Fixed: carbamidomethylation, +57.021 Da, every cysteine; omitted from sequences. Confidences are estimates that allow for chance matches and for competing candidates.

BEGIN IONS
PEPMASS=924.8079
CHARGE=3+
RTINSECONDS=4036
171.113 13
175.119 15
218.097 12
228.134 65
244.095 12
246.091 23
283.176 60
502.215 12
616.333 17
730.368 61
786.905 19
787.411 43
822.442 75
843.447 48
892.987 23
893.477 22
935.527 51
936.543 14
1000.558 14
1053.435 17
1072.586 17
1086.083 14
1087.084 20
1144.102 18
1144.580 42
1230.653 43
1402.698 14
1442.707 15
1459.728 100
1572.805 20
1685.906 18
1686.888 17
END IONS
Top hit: IGGMQDGDTLVLLGGDGTHLGQSVYLR - confident, 99%
Modifications: none; Formula: C119H194N34O40S; Matched intensity: 67%; Protein match: Phosphoribosylformylglycinamidine synthase subunit PurL (purL, Q57DR8); Protein positions: 566-592
Fragment matches: 171.113: b2+, 175.119: y1+, 228.134: b3+, 246.091: int GGM, 730.368: y14++, 786.905: y15++, 822.442: y7+, 843.447: y16++, 892.987: y17++, 935.527: y8+, 1072.586: y9+, 1086.083: y21++, 1230.653: y11+, 1402.698: y13+, 1442.707: y14-NH3+, 1459.728: y14+, 1572.805: y15+, 1685.906: y16+

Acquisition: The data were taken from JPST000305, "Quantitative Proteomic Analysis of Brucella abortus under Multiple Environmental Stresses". This one is from Brucella abortus. Experimental condition: strain: 104-M; material: cells. Peptides were generated by digestion with trypsin. Data were collected on Q Exactive.